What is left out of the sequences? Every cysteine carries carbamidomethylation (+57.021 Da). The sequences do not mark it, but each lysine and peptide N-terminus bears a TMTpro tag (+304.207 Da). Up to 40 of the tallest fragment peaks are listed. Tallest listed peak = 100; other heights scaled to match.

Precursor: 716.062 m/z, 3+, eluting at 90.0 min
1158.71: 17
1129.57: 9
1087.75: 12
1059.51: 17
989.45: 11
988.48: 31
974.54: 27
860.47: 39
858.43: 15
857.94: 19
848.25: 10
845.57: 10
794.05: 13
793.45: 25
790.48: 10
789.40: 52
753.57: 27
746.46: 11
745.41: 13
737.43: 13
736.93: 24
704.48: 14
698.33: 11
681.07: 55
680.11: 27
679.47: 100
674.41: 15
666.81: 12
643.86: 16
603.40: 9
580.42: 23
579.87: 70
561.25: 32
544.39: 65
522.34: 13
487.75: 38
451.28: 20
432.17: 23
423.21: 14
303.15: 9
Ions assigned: 303.15 (y2), 432.17 (y3), 561.25 (y4), 674.41 (y5), 789.40 (y6), 860.47 (y7), 988.48 (y8), 1059.51 (y9), 845.57 (b5), 974.54 (b6), 487.75 (b6++), 1087.75 (b7), 1158.71 (b8), 579.87 (b8++), 643.86 (b9++), 679.47 (b10++), 736.93 (b11++), 793.45 (b12++), 857.94 (b13++), 790.48 (y6 M+1), 989.45 (y8 M+1)
Ranked matches:
#1 ILSQVELAQADLEEQR | 99%
Modified residues: only the fixed ones; Theoretical neutral mass: 2145.1602 Da; Share of listed intensity explained: 61%; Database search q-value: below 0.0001; Protein: Putative LysR-family transcriptional regulator (KY5_1087c, A0A291Q3P1); Position in protein: 72-87

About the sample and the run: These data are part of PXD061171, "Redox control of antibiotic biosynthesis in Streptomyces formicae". Sample: Streptomyces formicae. Protease: trypsin. Which instrument and fragmentation? Orbitrap Eclipse and CID. Fragment tolerance: 0.5 m/z.